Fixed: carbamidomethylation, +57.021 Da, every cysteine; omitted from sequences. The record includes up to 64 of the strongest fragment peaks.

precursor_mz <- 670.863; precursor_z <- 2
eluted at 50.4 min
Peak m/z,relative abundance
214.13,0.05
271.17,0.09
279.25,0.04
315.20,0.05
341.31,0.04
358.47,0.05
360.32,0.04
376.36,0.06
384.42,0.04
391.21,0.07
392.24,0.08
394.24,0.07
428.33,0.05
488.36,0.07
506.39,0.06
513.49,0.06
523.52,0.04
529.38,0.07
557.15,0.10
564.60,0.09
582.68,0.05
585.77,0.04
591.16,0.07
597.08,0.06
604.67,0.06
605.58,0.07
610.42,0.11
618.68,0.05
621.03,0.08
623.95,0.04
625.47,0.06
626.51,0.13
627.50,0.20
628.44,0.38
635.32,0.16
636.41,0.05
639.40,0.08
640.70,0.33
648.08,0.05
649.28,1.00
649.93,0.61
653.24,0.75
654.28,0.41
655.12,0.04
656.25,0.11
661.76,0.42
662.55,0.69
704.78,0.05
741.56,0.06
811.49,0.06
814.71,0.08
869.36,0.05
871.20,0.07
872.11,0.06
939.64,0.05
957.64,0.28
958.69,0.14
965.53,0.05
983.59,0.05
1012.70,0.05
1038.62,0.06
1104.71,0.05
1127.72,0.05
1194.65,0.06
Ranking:
- [Carbamyl]-GLGISEDLHTKK (0.65)
Observed mass: 1339.711 Da
Ion assignments:
214.13 b2
271.17 b3
376.36 y3
384.42 b4
513.49 y4
564.60 y10^2
621.03 y11^2
626.51 y5
661.76 precursor-H2O^2
741.56 y6
939.64 y8-H2O
957.64 y8
958.69 y8 isotope
965.53 b9
1038.62 a10
1127.72 y10
1194.65 b11

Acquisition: Organism of origin: Bacillus subtilis subsp. subtilis str. 168. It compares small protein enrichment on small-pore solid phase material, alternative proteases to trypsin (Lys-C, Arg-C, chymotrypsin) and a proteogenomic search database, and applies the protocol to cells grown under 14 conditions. The sample: strain: 168 trp+; material: cells; extract: Lys-C digest; method: LTQ Orbitrap Elite, CID. Proteolysis was carried out with trypsin. Fragmentation | CID. Fragment m/z values are accurate only to about 0.5.